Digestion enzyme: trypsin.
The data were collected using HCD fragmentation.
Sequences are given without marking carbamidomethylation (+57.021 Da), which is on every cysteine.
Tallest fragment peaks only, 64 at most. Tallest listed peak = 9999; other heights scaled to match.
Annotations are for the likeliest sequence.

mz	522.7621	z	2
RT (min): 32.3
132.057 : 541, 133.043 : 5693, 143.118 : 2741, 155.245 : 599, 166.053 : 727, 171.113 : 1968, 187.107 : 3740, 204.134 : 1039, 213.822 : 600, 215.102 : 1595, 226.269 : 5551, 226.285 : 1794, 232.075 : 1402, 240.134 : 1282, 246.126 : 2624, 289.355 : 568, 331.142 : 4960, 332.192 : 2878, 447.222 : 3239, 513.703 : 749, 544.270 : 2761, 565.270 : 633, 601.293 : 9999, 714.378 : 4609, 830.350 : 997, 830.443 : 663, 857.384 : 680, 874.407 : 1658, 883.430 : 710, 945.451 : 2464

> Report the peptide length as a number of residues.
It contains 11 residues.

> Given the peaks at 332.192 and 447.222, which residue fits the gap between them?
Difference 115.030, in line with asparagine (N) with deamidation (residue mass 115.027).

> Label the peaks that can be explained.
y2 +GK 204.134
y4 +GA 332.192
y5 +N[+0.9840] 447.222
y6 +P 544.270
y7 +G 601.293
y8 +I 714.378
y9 +C 874.407
y10 +A 945.451
b2 +VA 171.113
b3 +C 331.142
y2-NH3 187.107
y9-NH3 857.384
a2 143.118
internal AC 232.075
immonium C(cam) 133.043

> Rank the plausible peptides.
VACIGPN[+0.9840]GAGK
Estimated confidence: secure

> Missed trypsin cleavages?
None were missed.

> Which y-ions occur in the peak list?
y2, y4, y5, y6, y7, y8, y9 and y10.

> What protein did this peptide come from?
Elongation factor 3 (CHLRE_04g222700v5, A8ISZ1, Chlamydomonas reinhardtii), residues 718 to 728.